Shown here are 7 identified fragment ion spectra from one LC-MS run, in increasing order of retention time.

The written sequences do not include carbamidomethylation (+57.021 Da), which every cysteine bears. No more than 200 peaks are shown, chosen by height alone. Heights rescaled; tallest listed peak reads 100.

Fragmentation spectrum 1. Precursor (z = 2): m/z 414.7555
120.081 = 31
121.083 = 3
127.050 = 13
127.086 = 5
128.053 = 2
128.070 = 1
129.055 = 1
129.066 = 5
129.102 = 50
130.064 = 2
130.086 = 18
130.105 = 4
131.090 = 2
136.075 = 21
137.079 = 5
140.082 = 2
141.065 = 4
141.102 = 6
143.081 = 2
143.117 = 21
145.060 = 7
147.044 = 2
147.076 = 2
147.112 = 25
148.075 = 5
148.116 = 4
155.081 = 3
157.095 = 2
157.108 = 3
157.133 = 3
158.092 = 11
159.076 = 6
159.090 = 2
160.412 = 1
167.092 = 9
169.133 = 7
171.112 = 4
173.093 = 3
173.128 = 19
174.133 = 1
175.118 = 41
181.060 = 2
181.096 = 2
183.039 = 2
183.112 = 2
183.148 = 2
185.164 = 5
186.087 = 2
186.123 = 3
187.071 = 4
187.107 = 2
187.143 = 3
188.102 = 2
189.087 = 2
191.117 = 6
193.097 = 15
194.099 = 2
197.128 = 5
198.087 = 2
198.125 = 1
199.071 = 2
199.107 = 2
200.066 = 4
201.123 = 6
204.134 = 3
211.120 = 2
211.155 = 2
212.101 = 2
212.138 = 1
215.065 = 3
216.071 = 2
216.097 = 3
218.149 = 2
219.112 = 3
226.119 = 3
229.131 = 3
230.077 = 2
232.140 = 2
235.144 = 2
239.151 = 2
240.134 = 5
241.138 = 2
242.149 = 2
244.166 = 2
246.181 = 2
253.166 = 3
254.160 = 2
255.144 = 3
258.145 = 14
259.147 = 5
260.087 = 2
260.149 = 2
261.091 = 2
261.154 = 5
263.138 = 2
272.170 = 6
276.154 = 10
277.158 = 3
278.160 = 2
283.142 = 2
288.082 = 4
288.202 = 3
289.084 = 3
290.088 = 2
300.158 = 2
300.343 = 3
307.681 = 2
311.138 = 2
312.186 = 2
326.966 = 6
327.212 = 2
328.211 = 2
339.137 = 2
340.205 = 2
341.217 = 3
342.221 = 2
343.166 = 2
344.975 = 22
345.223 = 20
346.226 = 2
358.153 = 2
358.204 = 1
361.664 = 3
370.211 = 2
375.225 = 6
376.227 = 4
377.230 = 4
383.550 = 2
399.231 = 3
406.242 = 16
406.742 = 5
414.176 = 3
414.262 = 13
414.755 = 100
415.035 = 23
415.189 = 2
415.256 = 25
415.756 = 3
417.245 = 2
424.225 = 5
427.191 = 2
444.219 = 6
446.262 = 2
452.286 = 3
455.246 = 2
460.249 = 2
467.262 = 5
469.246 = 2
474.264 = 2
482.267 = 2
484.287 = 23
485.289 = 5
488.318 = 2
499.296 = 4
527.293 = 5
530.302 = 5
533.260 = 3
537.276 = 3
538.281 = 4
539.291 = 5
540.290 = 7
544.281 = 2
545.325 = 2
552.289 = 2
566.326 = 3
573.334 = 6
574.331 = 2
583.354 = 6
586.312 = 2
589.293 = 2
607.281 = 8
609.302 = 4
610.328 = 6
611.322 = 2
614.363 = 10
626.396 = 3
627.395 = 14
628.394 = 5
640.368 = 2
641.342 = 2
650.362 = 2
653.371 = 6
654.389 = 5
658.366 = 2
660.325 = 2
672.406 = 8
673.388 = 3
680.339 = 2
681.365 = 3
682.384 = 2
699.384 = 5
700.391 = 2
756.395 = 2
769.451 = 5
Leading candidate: RVIDVAR (90%)
Monoisotopic mass: 827.4977 Da
Ions assigned: 414.755 = parent(2+) | 175.118 = y1 | 415.256 = parent(2+) iso1 | 484.287 = b4 | 345.223 = y3 | 406.242 = parent-17(2+) | 158.092 = y1-17 | 672.406 = y6 | 583.354 = b5 | 573.334 = y5 | 654.389 = b6 | 406.742 = parent-17(2+) iso1 | 467.262 = b4-17 | 485.289 = b4 iso1 | 157.108 = y1-18 | 229.131 = y2-17 | 626.396 = a6 | 415.756 = parent(2+) iso2 | 566.326 = b5-17 | 460.249 = y4 | 327.212 = y3-18 | 346.226 = y3 iso1 | 239.151 = b2-17

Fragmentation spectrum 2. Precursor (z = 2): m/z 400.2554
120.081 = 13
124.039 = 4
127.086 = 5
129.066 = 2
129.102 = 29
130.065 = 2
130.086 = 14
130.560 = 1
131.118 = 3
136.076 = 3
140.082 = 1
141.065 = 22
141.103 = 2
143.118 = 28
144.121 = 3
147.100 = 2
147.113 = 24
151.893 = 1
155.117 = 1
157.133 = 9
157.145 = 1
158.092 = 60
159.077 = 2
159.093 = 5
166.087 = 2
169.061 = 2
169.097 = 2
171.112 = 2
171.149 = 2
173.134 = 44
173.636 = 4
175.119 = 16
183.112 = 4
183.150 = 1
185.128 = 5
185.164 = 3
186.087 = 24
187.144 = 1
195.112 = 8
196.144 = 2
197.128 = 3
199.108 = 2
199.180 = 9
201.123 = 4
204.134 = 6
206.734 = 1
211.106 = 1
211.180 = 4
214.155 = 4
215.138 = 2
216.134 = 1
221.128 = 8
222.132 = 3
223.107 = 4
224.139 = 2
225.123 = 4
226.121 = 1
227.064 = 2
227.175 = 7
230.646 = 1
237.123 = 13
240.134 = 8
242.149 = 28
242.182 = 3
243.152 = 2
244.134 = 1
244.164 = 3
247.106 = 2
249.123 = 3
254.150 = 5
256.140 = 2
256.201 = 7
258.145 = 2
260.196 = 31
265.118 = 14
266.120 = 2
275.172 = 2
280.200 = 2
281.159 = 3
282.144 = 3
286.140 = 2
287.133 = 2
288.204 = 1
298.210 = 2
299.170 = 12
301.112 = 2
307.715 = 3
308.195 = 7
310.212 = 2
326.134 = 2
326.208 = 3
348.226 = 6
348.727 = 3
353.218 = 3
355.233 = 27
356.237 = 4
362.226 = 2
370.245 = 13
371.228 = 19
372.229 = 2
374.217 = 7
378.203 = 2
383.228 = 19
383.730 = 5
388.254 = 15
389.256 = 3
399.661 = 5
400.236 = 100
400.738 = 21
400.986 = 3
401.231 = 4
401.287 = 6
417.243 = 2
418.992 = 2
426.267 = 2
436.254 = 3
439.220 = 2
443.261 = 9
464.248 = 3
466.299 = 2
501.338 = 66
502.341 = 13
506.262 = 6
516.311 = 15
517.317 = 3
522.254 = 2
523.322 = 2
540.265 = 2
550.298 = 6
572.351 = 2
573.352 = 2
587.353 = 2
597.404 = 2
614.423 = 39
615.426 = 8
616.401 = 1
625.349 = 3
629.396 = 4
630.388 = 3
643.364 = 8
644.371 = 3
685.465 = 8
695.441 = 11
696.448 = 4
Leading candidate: NALLQIK (99%)
Monoisotopic mass: 798.4963 Da
Ions assigned: 501.338 = y4 | 158.092 = a2 | 614.423 = y5 | 260.196 = y2 | 129.102 = y1-18 | 355.233 = internal LLQ | 186.087 = b2 | 147.113 = y1 | 371.228 = y3-17 | 388.254 = y3 | 130.086 = y1-17 | 370.245 = y3-18 | 502.341 = y4 iso1 | 299.170 = b3 | 685.465 = y6 | 615.426 = y5 iso1 | 356.237 = internal LLQ iso1 | 282.144 = b3-17 | 307.715 = y5(2+) | 281.159 = b3-18 | 389.256 = y3 iso1 | 169.061 = b2-17 | 372.229 = y3-17 iso1 | 426.267 = internal ALLQ | 298.210 = internal ALL

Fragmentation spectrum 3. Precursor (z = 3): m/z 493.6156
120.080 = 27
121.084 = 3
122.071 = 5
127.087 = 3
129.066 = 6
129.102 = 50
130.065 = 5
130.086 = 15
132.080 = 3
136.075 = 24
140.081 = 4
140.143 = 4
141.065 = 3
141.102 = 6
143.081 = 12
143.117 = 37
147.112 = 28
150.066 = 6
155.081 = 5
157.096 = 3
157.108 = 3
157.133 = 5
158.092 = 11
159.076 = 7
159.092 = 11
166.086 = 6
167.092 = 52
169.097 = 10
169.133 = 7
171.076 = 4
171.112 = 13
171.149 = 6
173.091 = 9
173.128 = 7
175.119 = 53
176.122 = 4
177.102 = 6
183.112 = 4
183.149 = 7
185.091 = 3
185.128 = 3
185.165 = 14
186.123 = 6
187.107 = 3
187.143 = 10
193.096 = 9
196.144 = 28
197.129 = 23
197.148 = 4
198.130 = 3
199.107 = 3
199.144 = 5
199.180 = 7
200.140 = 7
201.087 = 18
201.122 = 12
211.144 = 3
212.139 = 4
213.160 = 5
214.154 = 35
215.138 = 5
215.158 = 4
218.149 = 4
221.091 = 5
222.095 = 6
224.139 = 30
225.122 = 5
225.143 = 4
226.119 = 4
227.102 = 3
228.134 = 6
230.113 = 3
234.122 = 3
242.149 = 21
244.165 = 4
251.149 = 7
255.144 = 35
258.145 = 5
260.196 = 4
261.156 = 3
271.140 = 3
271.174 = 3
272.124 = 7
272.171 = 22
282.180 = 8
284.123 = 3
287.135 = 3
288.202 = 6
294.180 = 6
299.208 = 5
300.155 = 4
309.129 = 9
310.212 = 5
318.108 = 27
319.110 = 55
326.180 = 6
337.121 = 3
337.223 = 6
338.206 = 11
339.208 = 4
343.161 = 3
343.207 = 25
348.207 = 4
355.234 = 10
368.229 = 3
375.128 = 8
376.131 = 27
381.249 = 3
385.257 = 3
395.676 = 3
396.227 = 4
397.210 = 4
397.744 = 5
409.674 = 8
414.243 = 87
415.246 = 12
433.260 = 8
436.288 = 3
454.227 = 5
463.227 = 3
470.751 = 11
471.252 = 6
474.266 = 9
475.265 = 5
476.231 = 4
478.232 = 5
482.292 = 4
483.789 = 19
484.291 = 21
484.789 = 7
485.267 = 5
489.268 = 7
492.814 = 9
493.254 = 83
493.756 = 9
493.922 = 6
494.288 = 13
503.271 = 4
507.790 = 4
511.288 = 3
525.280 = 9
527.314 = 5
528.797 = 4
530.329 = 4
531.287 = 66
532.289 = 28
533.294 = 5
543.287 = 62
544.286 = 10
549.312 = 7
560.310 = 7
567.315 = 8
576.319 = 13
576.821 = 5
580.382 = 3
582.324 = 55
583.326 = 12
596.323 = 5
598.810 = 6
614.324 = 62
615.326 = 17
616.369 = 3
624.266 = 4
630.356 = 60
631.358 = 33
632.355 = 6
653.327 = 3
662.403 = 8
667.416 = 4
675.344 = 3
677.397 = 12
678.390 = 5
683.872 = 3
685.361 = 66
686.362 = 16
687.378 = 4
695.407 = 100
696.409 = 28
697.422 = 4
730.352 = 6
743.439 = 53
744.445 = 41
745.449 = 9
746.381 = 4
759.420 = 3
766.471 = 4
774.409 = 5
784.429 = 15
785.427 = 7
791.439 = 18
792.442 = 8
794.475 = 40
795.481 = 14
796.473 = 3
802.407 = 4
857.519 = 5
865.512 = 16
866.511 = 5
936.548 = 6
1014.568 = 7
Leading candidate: KGLDPALVAAEAAPR (99%)
Monoisotopic mass: 1477.8253 Da
Ions assigned: 695.407 = b7 | 414.243 = y4 | 685.361 = y7 | 614.324 = y6 | 543.287 = y5 | 582.324 = b6 | 175.119 = y1 | 794.475 = b8 | 255.144 = y2-17 | 696.409 = b7 iso1 | 343.207 = y3 | 272.171 = y2 | 242.149 = internal VAA | 615.326 = y6 iso1 | 865.512 = b9 | 686.362 = y7 iso1 | 784.429 = y8 | 795.481 = b8 iso1 | 415.246 = y4 iso1 | 677.397 = b7-18 | 583.326 = b6 iso1 | 158.092 = y1-17 | 544.286 = y5 iso1 | 169.097 = b2-17 | 355.234 = internal ALVA | 525.280 = y5-18 | 433.260 = b9(2+) | 282.180 = b3-17 | 785.427 = y8 iso1 | 272.124 = internal AAE | 560.310 = b12-17(2+) | 326.180 = y3-17 | 141.102 = b3-18(2+) | 936.548 = b10 | 186.123 = b2 | 866.511 = b9 iso1 | 299.208 = b3 | 397.744 = b8(2+) | 176.122 = y1 iso1 | 667.416 = a7 | 348.207 = b7(2+) | 396.227 = b4-18 | 397.210 = b4-17 | 381.249 = internal PALV | 284.123 = internal DPA | 343.161 = internal AAEA | 199.107 = b4-17(2+) | 157.108 = y1-18 | 511.288 = b5

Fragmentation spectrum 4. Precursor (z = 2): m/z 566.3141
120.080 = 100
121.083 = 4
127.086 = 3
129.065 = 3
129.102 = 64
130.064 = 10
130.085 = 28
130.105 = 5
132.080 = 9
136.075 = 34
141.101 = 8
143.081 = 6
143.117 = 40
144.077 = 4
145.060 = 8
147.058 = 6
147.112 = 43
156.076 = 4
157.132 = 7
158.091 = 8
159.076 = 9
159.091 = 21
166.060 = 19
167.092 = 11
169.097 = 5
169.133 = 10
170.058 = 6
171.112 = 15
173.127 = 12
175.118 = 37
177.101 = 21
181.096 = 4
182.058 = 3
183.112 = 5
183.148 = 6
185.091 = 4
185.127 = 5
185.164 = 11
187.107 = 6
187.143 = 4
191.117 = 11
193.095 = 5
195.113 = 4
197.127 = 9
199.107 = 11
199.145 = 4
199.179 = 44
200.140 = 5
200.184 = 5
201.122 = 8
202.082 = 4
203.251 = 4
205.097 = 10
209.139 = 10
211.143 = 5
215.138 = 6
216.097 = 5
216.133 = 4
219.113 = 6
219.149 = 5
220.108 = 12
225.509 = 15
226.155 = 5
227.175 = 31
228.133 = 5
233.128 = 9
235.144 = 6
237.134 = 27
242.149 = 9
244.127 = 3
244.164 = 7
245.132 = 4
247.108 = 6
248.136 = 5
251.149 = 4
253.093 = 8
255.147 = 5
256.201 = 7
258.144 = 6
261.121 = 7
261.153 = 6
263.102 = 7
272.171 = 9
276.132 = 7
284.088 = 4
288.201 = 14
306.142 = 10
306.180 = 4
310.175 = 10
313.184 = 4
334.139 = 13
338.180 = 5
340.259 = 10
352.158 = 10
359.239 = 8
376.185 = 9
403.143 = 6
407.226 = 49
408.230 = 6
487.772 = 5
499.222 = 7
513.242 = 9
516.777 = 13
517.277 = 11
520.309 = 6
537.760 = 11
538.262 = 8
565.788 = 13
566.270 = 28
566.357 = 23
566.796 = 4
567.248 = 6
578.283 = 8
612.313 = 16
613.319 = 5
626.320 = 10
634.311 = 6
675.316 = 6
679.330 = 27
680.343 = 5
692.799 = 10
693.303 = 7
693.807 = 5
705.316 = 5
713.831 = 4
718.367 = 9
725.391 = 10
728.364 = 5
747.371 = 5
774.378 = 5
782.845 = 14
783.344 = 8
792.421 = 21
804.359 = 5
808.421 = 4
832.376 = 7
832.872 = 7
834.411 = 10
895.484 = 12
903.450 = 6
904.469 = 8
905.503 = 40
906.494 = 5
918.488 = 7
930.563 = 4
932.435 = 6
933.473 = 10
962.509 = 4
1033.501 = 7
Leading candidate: VHDFIIPYK (99%)
Monoisotopic mass: 1130.6124 Da
Ions assigned: 120.080 = immonium F | 129.102 = y1-18 | 407.226 = y3 | 147.112 = y1 | 136.075 = immonium Y | 130.085 = y1-17 | 237.134 = b2 | 612.313 = b5 | 516.777 = y8(2+) | 895.484 = y7 | 517.277 = y8(2+) iso1 | 209.139 = a2 | 725.391 = b6 | 352.158 = b3 | 310.175 = y2 | 376.185 = internal DFI | 513.242 = internal HDFI | 499.222 = b4 | 520.309 = y4 | 408.230 = y3 iso1 | 130.105 = y1-18 iso1 | 613.319 = b5 iso1 | 121.083 = immonium F iso1

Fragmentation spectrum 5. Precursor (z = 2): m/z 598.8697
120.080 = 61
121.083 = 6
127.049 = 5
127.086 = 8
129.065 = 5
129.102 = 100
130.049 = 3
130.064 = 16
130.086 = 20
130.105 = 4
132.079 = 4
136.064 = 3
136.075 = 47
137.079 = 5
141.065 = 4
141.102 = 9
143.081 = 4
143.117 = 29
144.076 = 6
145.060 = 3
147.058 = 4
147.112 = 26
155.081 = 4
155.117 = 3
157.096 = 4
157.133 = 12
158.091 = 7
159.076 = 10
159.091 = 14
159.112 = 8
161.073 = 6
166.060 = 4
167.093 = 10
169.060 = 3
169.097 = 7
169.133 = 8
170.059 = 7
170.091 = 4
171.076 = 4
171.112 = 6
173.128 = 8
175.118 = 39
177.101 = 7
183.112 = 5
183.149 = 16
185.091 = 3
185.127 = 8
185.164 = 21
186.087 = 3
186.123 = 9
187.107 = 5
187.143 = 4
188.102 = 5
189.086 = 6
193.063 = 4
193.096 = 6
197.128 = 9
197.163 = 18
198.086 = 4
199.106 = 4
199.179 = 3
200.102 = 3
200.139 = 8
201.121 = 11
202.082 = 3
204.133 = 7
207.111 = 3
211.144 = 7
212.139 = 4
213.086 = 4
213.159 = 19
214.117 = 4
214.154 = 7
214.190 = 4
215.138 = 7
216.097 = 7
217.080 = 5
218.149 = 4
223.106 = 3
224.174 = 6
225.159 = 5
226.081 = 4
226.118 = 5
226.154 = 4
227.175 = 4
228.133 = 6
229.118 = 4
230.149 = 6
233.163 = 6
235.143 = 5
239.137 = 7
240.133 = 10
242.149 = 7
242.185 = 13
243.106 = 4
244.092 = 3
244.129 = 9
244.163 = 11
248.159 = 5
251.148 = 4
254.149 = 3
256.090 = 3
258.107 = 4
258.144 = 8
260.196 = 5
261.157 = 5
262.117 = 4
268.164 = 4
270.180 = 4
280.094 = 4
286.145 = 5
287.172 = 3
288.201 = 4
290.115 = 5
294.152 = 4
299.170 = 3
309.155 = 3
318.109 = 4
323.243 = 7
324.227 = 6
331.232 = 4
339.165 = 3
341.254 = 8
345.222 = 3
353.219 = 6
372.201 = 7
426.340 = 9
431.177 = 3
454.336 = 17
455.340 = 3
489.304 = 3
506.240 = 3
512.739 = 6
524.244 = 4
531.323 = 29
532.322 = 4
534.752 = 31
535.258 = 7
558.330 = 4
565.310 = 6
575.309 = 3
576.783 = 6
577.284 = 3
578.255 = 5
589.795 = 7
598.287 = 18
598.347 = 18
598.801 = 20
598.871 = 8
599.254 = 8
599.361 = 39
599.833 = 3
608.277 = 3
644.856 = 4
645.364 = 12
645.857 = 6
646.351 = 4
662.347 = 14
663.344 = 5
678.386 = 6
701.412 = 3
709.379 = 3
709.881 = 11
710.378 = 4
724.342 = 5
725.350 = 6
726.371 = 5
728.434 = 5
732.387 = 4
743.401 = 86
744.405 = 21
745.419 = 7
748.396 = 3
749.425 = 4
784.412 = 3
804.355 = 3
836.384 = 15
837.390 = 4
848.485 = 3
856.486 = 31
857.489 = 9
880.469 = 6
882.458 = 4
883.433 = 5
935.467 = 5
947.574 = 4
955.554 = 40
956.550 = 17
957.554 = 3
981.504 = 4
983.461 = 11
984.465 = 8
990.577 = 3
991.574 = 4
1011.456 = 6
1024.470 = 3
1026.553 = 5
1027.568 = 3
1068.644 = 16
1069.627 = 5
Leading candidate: KLVLPDGSVLR (99%)
Monoisotopic mass: 1195.7289 Da
Ions assigned: 743.401 = y7 | 955.554 = y9 | 175.118 = y1 | 856.486 = y8 | 531.323 = y5 | 744.405 = y7 iso1 | 454.336 = b4 | 956.550 = y9 iso1 | 1068.644 = y10 | 242.185 = b2 | 857.489 = y8 iso1 | 426.340 = a4 | 244.129 = internal GSV | 341.254 = b3 | 598.871 = parent(2+) | 323.243 = b3-18 | 372.201 = y7(2+) | 158.091 = y1-17 | 353.219 = b7-18(2+) | 224.174 = b2-18 | 324.227 = b3-17 | 226.118 = internal GSV-18 | 225.159 = b2-17 | 726.371 = y7-17 | 532.322 = y5 iso1 | 214.190 = a2 | 288.201 = y2 | 957.554 = y9 iso2 | 455.340 = b4 iso1

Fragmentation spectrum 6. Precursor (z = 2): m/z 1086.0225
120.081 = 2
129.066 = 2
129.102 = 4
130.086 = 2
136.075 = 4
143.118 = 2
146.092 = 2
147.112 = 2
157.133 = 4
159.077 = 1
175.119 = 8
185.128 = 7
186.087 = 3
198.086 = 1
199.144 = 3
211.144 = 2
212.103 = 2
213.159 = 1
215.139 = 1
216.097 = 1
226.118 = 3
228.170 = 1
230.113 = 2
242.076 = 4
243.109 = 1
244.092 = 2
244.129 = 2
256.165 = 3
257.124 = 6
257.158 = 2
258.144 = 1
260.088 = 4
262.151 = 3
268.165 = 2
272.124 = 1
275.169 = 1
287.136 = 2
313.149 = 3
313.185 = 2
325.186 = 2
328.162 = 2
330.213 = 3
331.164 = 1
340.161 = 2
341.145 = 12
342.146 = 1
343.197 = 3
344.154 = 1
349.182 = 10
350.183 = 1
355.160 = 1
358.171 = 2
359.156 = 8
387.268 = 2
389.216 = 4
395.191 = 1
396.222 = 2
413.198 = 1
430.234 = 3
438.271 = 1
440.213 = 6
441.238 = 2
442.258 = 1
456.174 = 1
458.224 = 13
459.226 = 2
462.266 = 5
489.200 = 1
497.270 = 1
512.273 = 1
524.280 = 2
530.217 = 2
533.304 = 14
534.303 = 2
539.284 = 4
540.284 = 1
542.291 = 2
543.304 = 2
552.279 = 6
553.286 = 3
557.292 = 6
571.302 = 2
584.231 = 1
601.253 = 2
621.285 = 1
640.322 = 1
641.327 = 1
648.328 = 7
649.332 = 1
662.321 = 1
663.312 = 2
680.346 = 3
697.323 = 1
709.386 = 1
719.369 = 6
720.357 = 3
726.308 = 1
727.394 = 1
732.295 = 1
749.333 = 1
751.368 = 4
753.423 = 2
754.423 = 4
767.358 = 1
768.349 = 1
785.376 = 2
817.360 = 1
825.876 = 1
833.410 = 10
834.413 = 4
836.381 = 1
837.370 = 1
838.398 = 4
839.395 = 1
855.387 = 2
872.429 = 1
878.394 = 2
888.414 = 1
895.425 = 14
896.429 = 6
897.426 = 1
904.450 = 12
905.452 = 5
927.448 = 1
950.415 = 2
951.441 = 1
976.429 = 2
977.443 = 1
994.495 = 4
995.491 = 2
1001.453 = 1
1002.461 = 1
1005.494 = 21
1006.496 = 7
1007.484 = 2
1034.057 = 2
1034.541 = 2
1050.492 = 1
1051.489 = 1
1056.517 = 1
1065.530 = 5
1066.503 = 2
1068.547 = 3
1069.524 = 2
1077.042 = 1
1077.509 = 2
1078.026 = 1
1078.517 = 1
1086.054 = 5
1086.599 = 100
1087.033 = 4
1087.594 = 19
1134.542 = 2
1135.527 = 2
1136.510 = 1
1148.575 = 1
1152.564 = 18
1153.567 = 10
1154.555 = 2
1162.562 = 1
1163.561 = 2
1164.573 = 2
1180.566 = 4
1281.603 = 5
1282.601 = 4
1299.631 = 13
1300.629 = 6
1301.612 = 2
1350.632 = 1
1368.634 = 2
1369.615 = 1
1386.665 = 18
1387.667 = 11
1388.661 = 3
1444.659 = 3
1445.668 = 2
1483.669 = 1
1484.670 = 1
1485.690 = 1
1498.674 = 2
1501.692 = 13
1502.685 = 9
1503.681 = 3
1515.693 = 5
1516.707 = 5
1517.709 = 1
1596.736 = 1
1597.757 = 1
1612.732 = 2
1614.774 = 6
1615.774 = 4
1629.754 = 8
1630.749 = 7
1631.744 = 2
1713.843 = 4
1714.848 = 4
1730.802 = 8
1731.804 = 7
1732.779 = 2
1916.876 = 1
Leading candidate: ALAGQTNESFFTANADALSSR (99%)
Monoisotopic mass: 2170.0291 Da
Ions assigned: 1005.494 = y10 | 1152.564 = y11 | 1386.665 = y13 | 533.304 = y5 | 1299.631 = y12 | 904.450 = y9 | 1387.667 = y13 iso1 | 833.410 = y8 | 1153.567 = y11 iso1 | 349.182 = y3 | 1629.754 = y15 | 1730.802 = y16 | 175.119 = y1 | 185.128 = b2 | 1006.496 = y10 iso1 | 1630.749 = y15 iso1 | 1731.804 = y16 iso1 | 648.328 = y6 | 257.124 = internal AGQ | 719.369 = y7 | 1300.629 = y12 iso1 | 1515.693 = y14 | 905.452 = y9 iso1 | 462.266 = y4 | 1516.707 = y14 iso1 | 157.133 = a2 | 834.413 = y8 iso1 | 262.151 = y2 | 256.165 = b3 | 1388.661 = y13 iso2 | 186.087 = internal GQ | 785.376 = b8 | 534.303 = y5 iso1 | 1135.527 = y11-17 | 1077.509 = parent-17(2+) | 287.136 = internal GQT | 358.171 = internal AGQT | 212.103 = internal QT-18 | 1134.542 = y11-18 | 129.066 = internal AG | 120.081 = immonium F | 244.092 = internal NE | 524.280 = b6-18 | 542.291 = b6 | 1498.674 = y14-17 | 313.185 = b4 | 1631.744 = y15 iso2 | 230.113 = internal QT | 1612.732 = y15-17 | 855.387 = b9-17 | 768.349 = b8-17 | 1002.461 = b10-17 | 216.097 = internal TN | 649.332 = y6 iso1 | 1050.492 = y20(2+) | 344.154 = internal QTN | 1517.709 = y14 iso2 | 198.086 = internal TN-18 | 228.170 = a3 | 350.183 = y3 iso1

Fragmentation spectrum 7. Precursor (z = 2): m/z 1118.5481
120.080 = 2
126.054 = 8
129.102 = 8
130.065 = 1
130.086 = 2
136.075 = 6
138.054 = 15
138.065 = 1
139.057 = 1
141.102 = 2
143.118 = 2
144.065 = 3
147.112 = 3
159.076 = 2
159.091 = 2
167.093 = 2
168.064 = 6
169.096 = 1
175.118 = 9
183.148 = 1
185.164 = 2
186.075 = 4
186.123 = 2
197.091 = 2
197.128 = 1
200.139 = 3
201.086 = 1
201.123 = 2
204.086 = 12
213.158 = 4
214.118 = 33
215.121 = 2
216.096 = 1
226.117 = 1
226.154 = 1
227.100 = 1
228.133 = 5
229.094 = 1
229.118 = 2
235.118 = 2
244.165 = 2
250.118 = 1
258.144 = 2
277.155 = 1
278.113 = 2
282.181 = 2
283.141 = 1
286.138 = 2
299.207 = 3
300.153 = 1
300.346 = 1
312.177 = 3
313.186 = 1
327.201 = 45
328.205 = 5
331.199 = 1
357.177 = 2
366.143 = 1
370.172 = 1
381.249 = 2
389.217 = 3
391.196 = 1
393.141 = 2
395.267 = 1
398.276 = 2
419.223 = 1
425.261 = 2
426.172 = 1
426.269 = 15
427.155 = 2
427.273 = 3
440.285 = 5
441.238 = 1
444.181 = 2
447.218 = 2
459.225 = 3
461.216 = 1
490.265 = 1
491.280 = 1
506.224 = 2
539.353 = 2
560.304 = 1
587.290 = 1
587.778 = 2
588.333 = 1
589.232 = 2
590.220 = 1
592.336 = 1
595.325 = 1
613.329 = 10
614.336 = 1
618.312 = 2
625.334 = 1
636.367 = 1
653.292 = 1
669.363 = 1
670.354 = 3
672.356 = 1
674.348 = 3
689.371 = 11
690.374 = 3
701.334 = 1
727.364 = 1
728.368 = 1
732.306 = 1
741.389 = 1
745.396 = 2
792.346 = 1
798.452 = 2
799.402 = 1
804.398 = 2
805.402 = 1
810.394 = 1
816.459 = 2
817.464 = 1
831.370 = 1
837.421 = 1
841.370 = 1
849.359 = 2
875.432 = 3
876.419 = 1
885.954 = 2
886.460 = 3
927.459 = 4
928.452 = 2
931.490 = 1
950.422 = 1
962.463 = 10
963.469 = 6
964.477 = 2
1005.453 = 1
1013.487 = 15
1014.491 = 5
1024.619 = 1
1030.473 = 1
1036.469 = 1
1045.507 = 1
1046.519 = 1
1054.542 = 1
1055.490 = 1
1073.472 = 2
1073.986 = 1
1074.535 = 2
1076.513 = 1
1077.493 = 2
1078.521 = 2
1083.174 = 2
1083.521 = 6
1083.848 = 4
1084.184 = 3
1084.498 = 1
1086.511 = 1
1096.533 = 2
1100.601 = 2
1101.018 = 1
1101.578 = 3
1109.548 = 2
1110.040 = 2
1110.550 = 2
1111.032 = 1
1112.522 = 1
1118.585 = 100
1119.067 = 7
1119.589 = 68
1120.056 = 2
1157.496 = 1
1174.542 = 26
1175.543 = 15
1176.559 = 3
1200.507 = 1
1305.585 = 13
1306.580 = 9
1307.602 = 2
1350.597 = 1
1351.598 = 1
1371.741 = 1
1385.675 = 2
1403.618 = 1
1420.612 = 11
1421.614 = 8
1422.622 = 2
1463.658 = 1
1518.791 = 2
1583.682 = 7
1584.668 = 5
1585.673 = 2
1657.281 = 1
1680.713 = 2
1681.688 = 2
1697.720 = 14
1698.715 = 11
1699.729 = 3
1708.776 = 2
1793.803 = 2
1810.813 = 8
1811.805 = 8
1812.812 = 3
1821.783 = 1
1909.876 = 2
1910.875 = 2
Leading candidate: VNIVINYDMPDSADTYLHR (90%)
Monoisotopic mass: 2235.0630 Da
Ions assigned: 327.201 = b3 | 214.118 = b2 | 1174.542 = y10 | 426.269 = b4 | 1175.543 = y10 iso1 | 1697.720 = y14 | 1305.585 = y11 | 1698.715 = y14 iso1 | 689.371 = y5 | 1420.612 = y12 | 962.463 = y8 | 175.118 = y1 | 1306.580 = y11 iso1 | 1810.813 = y15 | 1421.614 = y12 iso1 | 1811.805 = y15 iso1 | 1583.682 = y13 | 136.075 = immonium Y | 963.469 = y8 iso1 | 328.205 = b3 iso1 | 440.285 = internal NIVI | 228.133 = internal NI | 213.158 = internal IV | 1812.812 = y15 iso2 | 312.177 = y2 | 690.374 = y5 iso1 | 200.139 = internal NI-28 | 427.273 = b4 iso1 | 299.207 = a3 | 1699.729 = y14 iso2 | 875.432 = y7 | 425.261 = y3 | 398.276 = a4 | 393.141 = internal NYD | 215.121 = b2 iso1 | 185.164 = internal IV-28 | 1422.622 = y12 iso2 | 278.113 = internal NY | 539.353 = b5 | 804.398 = y6 | 1793.803 = b16-18 | 159.076 = internal SA | 816.459 = b7 | 197.091 = b2-17 | 798.452 = b7-18 | 506.224 = internal INYD | 186.123 = a2 | 1077.493 = y9 | 1909.876 = y16 | 1910.875 = y16 iso1 | 587.778 = y10(2+) | 849.359 = y14(2+) | 964.477 = y8 iso2 | 1045.507 = b9-17 | 636.367 = b6-17 | 653.292 = y11(2+) | 1046.519 = b9-17 iso1 | 391.196 = internal INY | 490.265 = internal VINY | 817.464 = b7 iso1 | 792.346 = y13(2+) | 805.402 = y6 iso1 | 250.118 = internal NY-28 | 277.155 = internal YL | 931.490 = b8

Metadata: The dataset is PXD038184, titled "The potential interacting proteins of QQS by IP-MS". Source species: Arabidopsis thaliana. The study looks for proteins that interact with QQS during Arabidopsis pollen development. Anther proteins from wild type and from plants overexpressing tagged QQS (35S:QQS-Flag or 35S:QQS-GFP) at flower stages 12-15 were immunoprecipitated with anti-Flag or GFP-Trap beads and analysed by mass spectrometry. Conditions of this sample: material: anthers; time: flower stage 12-15; extract: immunoprecipitate. The peptides result from digestion with trypsin. Setup: LTQ, HCD.